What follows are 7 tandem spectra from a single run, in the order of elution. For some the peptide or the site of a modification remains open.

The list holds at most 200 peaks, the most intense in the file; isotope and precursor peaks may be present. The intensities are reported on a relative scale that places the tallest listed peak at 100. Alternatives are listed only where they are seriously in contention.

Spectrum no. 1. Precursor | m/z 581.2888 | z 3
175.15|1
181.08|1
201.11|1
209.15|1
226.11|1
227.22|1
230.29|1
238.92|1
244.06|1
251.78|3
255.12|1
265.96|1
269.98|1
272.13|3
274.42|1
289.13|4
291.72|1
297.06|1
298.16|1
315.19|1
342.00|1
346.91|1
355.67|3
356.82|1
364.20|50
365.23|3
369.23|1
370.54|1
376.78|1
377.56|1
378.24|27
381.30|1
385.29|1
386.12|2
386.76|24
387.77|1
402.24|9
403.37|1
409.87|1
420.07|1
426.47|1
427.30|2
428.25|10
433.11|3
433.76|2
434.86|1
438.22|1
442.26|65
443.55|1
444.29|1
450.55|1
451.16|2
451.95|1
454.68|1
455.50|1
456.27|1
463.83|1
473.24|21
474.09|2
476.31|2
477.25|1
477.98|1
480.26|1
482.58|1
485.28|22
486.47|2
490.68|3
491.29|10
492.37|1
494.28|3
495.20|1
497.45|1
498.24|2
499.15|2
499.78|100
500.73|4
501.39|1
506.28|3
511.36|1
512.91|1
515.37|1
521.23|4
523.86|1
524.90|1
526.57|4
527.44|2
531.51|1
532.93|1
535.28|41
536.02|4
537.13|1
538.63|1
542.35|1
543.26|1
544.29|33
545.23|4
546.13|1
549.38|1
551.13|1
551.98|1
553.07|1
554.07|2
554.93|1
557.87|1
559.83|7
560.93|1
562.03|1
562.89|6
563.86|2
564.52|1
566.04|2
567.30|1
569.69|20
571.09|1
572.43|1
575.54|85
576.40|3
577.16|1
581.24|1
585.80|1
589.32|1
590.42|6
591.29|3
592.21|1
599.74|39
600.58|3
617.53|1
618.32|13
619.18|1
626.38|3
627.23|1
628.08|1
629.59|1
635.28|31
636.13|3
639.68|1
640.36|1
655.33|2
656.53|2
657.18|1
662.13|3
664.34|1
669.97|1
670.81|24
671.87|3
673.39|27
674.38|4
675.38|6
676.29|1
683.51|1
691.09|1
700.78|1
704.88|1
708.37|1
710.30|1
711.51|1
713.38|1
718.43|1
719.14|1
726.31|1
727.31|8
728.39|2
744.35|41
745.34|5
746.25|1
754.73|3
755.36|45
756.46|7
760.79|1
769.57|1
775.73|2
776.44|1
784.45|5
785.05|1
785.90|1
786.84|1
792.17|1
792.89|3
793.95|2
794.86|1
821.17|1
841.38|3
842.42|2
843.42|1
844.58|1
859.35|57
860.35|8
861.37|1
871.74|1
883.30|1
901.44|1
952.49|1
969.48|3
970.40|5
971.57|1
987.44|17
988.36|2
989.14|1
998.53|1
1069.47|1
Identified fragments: 499.78 b6(2+), 575.54 prec-H2O(3+), 442.26 b5(2+), 859.35 y8, 755.36 b4, 535.28 b7(2+), 744.35 y7, 599.74 b8(2+), 544.29 y5, 635.28 b9(2+), 378.24 b4(2+), 673.39 y6, 670.81 b10(2+), 485.28 y9-H2O(2+), 473.24 y4, 987.44 y9, 618.32 b3, 402.24 y3, 860.35 y8 M+1, 756.46 b4 M+1, 562.89 y10(2+), 784.45 b12(2+), 745.34 y7 M+1, 289.13 y2, 545.23 y5 M+1, 674.38 y6 M+1, 969.48 y9-H2O, 494.28 y9(2+), 272.13 y2-NH3, 841.38 y8-H2O, 474.09 y4 M+1, 988.36 y9 M+1, 619.18 b3 M+1, 403.37 y3 M+1
Putative IDs: {"[TMT6plex]-QN[Ammonia-loss]YHQDAEAAINR": "45%", "[TMT6plex]-Q[Ammonia-loss]NYHQDAEAAINR": "25%"}

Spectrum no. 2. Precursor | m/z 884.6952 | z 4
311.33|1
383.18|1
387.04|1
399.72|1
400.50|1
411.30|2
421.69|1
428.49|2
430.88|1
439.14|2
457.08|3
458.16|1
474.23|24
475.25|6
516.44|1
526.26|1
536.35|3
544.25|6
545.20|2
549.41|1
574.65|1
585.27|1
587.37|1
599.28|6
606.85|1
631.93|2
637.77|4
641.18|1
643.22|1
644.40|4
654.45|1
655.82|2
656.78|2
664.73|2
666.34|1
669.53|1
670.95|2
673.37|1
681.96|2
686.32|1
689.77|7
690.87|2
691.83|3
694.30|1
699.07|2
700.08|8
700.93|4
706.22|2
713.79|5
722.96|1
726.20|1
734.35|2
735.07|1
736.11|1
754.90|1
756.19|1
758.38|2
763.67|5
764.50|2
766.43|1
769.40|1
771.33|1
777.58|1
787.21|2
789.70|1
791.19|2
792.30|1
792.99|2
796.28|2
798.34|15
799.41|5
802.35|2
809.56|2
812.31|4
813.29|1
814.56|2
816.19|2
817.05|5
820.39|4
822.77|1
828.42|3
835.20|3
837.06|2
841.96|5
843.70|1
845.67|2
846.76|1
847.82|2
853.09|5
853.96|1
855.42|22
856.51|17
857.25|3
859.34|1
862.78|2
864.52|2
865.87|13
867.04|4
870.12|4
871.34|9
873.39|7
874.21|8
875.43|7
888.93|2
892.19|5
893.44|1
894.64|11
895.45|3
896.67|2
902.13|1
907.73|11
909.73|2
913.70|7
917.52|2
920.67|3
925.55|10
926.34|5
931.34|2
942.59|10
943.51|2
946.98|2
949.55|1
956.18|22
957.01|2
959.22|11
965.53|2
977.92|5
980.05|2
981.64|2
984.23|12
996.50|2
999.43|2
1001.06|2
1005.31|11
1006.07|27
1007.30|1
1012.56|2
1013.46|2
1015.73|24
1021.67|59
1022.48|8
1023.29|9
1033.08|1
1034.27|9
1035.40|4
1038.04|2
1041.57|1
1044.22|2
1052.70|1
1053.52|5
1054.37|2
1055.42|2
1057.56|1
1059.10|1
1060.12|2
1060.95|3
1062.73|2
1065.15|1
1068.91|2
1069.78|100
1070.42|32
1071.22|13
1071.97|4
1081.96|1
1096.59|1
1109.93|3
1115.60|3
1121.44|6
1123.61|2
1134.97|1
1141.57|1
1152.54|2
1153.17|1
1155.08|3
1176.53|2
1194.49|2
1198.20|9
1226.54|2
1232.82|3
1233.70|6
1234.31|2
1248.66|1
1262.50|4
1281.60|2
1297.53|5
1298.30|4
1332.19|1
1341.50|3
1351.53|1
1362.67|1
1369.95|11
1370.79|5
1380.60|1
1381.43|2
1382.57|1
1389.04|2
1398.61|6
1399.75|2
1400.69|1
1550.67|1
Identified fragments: 1069.78 b20(2+), 1070.42 y12, 474.23 y4, 956.18 b17(2+), 855.42 y9, 798.34 y8, 1369.95 b28(2+), 1005.31 b18(2+), 942.59 y10, 925.55 y10-NH3, 1198.20 b23(2+), 1034.27 b19(2+), 700.08 y16(2+), 1398.61 y16, 599.28 b5, 475.25 y4 M+1, 799.41 y8 M+1, 644.40 y6, 943.51 y10 M+1, 1399.75 y16 M+1, 1123.61 y13-H2O, 1013.46 y11
Putative IDs: {"[TMT6plex]-GPSGAP[Oxidation]GP[Oxidation]DGNK[TMT6plex]GEAGAVGAP[Oxidation]GSAGASGPGGLP[Oxidation]GER": "45%", "[TMT6plex]-GP[Oxidation]SGAP[Oxidation]GPDGNK[TMT6plex]GEAGAVGAP[Oxidation]GSAGASGPGGLP[Oxidation]GER": "20%"}

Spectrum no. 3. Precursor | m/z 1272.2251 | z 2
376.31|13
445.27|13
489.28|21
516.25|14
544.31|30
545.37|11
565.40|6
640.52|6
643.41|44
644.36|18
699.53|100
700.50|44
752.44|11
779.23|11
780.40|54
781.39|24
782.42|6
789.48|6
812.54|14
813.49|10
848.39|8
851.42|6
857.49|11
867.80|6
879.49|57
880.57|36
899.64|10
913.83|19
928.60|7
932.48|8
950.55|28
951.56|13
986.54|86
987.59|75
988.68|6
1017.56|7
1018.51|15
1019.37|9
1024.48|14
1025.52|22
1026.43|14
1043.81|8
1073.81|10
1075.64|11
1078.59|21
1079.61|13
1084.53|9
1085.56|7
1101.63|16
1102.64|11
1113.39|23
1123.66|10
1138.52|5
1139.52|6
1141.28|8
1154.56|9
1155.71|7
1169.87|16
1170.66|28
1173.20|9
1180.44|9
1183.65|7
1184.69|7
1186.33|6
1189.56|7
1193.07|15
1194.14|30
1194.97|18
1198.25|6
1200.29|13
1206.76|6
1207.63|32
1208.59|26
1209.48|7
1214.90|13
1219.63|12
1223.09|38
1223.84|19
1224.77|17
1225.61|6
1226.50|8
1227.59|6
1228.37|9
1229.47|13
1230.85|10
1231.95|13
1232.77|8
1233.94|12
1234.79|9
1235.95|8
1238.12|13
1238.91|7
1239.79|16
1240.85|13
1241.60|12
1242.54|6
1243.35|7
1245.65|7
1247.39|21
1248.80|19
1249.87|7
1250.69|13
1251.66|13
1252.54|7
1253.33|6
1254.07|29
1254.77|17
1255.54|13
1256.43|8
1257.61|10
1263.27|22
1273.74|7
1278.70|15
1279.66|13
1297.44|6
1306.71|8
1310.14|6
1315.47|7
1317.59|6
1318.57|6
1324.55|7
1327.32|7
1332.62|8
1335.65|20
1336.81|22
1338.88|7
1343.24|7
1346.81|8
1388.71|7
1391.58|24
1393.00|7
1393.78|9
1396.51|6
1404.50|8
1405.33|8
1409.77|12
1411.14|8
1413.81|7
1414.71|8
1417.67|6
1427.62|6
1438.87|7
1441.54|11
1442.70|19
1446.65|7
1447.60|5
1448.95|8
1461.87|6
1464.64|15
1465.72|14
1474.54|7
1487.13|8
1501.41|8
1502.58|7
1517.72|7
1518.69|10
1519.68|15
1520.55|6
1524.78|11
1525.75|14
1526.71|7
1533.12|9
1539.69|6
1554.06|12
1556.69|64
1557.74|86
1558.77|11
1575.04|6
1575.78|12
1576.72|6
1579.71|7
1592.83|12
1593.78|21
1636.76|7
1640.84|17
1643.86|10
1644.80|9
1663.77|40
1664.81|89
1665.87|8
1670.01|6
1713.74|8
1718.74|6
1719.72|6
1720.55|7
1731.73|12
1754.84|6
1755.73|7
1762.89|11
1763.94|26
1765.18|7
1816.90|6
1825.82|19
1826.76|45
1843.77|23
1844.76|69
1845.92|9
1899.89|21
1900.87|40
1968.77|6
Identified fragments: 699.53 y4, 986.54 y7, 1556.69 b12, 879.49 b6, 780.40 b5, 643.41 b4, 700.50 y4 M+1, 1663.77 y13, 880.57 b6 M+1, 1207.63 b9, 544.31 b3, 950.55 b7, 1208.59 b9 M+1, 781.39 b5 M+1, 489.28 y2, 1078.59 b8, 1899.89 y15, 1335.65 y10, 1825.82 b15-H2O, 644.36 b4 M+1, 1101.63 y8, 1464.64 y11, 1278.70 b10, 1465.72 y11 M+1, 812.54 y5, 516.25 a3, 951.56 b7 M+1, 1250.69 a10, 1279.66 b10 M+1, 445.27 b2, 376.31 y1, 1079.61 b8 M+1, 1575.78 y12-NH3, 1592.83 y12, 1102.64 y8 M+1, 1762.89 y14, 545.37 b3 M+1, 752.44 a5, 1643.86 b13, 899.64 y6, 1644.80 b13 M+1, 1713.74 b14-NH3, 932.48 b7-H2O, 1189.56 b9-H2O, 851.42 a6, 1539.69 b12-NH3, 1576.72 y12-NH3 M+1
Putative IDs: {"[TMT6plex]-SQVVHVAQEAYDSSLPLIK[TMT6plex] with an M+1 precursor": "99%"}

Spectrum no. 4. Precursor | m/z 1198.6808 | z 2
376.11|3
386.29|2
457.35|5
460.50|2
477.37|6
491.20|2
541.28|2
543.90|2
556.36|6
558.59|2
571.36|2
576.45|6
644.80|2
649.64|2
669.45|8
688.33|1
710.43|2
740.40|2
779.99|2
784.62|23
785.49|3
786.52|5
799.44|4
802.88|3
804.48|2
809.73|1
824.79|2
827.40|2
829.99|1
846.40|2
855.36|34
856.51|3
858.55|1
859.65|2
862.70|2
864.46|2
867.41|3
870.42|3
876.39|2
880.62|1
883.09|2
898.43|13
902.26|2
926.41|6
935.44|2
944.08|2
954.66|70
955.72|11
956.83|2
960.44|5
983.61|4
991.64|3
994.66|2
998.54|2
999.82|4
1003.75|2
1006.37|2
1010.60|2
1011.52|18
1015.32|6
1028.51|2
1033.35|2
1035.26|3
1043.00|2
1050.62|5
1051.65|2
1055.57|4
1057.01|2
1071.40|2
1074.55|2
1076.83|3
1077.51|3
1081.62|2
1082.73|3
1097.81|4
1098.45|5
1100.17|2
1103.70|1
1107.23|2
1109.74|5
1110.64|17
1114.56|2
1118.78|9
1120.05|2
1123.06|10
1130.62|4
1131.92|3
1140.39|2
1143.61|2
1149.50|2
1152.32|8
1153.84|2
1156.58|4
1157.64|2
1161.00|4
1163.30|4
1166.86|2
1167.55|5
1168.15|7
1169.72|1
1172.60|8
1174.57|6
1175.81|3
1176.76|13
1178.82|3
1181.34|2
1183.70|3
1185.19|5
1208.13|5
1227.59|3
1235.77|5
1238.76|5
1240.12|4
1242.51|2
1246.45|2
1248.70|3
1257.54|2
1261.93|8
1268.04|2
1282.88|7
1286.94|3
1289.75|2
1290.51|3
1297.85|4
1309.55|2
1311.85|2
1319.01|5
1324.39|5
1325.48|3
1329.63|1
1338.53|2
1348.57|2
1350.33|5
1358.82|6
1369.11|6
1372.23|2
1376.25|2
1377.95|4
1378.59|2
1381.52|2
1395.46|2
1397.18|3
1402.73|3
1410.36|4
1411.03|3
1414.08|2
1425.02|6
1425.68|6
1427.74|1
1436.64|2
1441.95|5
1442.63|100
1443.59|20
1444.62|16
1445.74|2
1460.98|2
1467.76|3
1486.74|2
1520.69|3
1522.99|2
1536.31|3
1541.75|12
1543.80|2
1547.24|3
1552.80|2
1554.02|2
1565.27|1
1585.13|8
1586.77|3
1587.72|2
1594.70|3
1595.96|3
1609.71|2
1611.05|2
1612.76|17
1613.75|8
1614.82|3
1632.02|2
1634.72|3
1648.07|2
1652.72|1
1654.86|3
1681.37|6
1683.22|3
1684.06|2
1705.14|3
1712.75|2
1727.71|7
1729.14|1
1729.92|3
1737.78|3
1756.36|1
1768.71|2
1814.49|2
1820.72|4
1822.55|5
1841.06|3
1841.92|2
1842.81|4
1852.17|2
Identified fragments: 1442.63 y12, 954.66 b7, 855.36 b6, 784.62 b5, 1443.59 y12 M+1, 1612.76 y14, 1541.75 y13, 955.72 b7 M+1, 1613.75 y14 M+1, 669.45 b4, 1727.71 y15, 926.41 a7, 556.36 b3, 1425.68 y12-NH3, 960.44 y7, 1820.72 b16, 1130.62 y9, 376.11 y1, 1227.59 y10-NH3, 1634.72 b14, 785.49 b5 M+1, 1248.70 b10-H2O, 856.51 b6 M+1, 1520.69 b13-NH3
Putative IDs: {"[TMT6plex]-VQVLDAVPTNGLTD[Dehydrated]ADVTK[TMT6plex]": "40%", "[TMT6plex]-VQVLDAVPTNGLTDAD[Dehydrated]VTK[TMT6plex]": "25%", "[TMT6plex]-VQVLDAVPTNGLT[Dehydrated]DADVTK[TMT6plex]": "25%"}

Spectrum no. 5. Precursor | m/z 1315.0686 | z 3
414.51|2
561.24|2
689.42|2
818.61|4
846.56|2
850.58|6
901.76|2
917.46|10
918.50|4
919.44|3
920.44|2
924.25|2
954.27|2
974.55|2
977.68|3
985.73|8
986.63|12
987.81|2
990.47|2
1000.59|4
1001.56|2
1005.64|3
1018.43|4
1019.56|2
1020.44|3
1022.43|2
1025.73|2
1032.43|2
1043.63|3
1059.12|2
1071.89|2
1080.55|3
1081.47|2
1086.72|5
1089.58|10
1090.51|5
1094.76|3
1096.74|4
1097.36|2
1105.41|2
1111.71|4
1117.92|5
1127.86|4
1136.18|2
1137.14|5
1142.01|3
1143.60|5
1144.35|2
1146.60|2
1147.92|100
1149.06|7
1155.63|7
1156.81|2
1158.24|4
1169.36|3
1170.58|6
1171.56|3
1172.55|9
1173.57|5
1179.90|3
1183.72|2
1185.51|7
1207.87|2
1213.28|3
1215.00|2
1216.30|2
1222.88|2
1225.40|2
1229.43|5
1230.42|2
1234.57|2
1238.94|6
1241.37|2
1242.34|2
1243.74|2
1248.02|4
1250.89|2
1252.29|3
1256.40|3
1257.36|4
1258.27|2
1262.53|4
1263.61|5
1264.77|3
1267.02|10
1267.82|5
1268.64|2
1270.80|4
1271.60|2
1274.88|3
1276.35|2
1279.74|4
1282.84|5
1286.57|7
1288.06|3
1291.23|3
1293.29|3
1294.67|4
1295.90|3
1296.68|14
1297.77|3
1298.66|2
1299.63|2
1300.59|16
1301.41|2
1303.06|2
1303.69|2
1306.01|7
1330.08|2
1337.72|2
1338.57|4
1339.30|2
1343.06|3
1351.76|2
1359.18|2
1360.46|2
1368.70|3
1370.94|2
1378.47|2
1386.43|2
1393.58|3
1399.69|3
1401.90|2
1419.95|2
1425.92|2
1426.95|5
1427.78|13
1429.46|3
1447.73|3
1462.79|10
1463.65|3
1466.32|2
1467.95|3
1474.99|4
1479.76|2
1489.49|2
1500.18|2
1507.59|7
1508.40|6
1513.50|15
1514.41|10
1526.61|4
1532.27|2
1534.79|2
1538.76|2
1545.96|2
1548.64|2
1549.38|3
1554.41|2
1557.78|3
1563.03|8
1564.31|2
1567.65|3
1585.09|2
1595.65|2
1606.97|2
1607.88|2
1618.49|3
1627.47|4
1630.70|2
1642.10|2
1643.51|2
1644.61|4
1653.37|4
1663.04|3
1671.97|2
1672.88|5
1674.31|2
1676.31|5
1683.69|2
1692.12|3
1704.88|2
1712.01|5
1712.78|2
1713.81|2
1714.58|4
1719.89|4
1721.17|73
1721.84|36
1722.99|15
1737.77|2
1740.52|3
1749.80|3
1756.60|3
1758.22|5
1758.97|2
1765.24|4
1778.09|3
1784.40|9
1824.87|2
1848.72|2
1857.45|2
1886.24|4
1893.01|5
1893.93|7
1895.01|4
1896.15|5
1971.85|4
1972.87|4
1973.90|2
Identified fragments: 1513.50 b21(2+), 1089.58 b8, 917.46 y6, 1462.79 y20(2+), 1784.40 b26(2+), 985.73 y13(2+), 1090.51 b8 M+1, 918.50 y6 M+1, 1337.72 y10
Putative IDs: {"[TMT6plex]-ALFQETVAPAIEK[TMT6plex]DFK[TMT6plex]EGTFDANNLEK[TMT6plex] with an M+1 precursor": "98%"}

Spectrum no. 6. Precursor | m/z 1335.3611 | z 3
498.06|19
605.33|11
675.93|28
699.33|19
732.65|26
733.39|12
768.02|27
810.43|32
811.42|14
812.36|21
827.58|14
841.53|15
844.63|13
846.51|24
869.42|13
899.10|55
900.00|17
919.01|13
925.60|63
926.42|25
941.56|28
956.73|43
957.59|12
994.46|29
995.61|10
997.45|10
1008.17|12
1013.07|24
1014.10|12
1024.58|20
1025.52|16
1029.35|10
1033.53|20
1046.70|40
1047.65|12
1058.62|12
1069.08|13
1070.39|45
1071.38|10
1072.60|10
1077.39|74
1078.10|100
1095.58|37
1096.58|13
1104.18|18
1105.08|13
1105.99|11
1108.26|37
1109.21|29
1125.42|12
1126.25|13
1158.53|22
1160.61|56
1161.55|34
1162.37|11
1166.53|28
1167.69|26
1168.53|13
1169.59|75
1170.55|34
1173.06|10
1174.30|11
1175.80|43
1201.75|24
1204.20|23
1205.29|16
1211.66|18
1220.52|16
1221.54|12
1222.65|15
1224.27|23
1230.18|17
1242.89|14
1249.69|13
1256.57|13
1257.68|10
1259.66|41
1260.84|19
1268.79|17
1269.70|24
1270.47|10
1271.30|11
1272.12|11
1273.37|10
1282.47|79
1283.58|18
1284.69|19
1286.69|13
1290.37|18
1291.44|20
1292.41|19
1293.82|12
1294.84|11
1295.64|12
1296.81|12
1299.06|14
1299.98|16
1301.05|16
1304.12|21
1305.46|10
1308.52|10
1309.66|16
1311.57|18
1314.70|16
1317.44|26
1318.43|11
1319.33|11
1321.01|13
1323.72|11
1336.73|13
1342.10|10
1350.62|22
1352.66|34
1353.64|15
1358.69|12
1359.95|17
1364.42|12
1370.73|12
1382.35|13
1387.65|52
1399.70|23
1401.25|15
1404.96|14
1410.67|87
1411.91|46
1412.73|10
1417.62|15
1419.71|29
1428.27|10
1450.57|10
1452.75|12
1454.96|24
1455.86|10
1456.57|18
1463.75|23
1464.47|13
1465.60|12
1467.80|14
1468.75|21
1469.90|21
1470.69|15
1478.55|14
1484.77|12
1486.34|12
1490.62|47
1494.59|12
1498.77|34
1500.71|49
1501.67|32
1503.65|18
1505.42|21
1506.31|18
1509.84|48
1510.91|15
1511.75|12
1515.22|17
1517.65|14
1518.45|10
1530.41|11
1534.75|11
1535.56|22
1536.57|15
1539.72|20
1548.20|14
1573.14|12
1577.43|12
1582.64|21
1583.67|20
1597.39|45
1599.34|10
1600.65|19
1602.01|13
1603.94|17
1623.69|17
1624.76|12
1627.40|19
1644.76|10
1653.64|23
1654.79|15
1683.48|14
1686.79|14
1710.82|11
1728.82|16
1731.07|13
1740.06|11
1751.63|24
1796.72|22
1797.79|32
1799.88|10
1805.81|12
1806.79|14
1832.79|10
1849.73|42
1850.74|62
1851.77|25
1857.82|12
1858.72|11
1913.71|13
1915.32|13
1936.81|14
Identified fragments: 1077.39 b14(2+) or y10-H2O, 925.60 y18(2+) or y8, 899.10 b11(2+), 1490.62 b23(2+), 1597.39 b25(2+), 956.73 b12(2+), 1175.80 b16(2+), 1849.73 y18, 1259.66 b18-H2O(2+), 1046.70 y20(2+), 1095.58 y10, 1352.66 y13, 810.43 y7, 994.46 b4, 1166.53 y11, 1167.69 y11 M+1, 1653.64 y16, 1463.75 b8, 1350.62 b7, 1582.64 y15, 1505.42 y28(2+), 1024.58 y9, 1583.67 y15 M+1, 1539.72 b24(2+), 1627.40 y30(2+), 1104.18 y21(2+), 1268.79 b18(2+), 1025.52 y9 M+1, 1654.79 y16 M+1, 1353.64 y13 M+1, 811.42 y7 M+1, 1467.80 y14, 827.58 y16(2+), 1096.58 y10 M+1, 1805.81 y31(2+), 1534.75 b9, 995.61 b4 M+1
Putative IDs: {"[TMT6plex]-YK[TMT6plex]EDNIELAFDDLEPVADDSVAAVDQASHLVR with an M+1 precursor": "99%"}

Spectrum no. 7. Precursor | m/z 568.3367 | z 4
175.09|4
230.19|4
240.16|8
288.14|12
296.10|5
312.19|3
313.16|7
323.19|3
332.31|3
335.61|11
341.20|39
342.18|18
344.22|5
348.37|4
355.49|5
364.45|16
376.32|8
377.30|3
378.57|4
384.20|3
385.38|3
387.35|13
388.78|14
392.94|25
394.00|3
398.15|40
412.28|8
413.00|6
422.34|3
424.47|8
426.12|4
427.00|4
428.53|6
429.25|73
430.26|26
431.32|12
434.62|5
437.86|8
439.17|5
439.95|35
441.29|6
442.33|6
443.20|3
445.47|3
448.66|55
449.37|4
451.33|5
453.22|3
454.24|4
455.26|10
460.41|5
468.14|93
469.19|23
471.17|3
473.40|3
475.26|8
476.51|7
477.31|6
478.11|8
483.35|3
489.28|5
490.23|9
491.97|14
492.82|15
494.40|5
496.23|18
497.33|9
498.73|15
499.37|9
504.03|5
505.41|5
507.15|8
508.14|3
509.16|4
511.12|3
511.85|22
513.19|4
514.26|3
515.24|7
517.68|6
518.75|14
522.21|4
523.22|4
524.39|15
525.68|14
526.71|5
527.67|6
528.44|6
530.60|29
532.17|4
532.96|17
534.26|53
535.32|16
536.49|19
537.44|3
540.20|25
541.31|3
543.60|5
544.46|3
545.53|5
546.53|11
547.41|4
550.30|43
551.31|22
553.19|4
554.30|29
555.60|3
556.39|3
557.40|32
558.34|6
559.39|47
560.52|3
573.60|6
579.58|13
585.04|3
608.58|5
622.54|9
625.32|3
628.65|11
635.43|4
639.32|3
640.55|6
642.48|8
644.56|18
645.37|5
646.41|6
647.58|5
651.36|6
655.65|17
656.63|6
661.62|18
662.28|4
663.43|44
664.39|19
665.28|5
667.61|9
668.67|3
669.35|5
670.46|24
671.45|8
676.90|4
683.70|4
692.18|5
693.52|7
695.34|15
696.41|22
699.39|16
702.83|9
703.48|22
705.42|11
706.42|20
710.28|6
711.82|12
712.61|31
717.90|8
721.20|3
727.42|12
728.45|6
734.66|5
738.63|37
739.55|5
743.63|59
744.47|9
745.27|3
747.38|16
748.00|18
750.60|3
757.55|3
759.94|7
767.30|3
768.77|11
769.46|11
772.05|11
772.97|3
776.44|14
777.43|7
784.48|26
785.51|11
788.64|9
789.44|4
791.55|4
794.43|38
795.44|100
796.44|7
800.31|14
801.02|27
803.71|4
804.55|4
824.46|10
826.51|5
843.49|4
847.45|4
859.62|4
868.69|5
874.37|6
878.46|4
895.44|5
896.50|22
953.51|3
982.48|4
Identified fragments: 743.63 y14(2+), 534.26 y4, 663.43 y5, 738.63 b14-H2O(2+), 557.40 b3, 784.48 b6, 670.46 b4, 664.39 y5 M+1, 644.56 y12(2+), 747.38 b14(2+), 535.32 y4 M+1, 776.44 y6, 387.35 y3, 727.42 b5, 288.14 y2, 711.82 b13(2+), 785.51 b6 M+1, 772.05 y15(2+), 671.45 b4 M+1, 777.43 y6 M+1, 728.45 b5 M+1, 558.34 b3 M+1, 847.45 y7, 175.09 y1
Putative IDs: {"[TMT6plex]-LTLLGGPTPNTGAALEFVLR with an M+1 precursor": "99%"}

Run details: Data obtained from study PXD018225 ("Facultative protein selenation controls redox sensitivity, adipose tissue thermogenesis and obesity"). The sample analysed here came from Mus musculus. The study developed a mass spectrometric method to detect selenium incorporated into proteins in place of sulfur, focusing on thermogenic adipose tissue in mice. It examined facultative selenocysteine incorporation at cysteine sites such as UCP1 C253 and the effect of dietary selenium supplementation. Proteolysis was carried out with trypsin. Mass spectrometer: LTQ Orbitrap Velos. Fragmentation method: CID. Expect fragment mass errors of up to 0.5 m/z.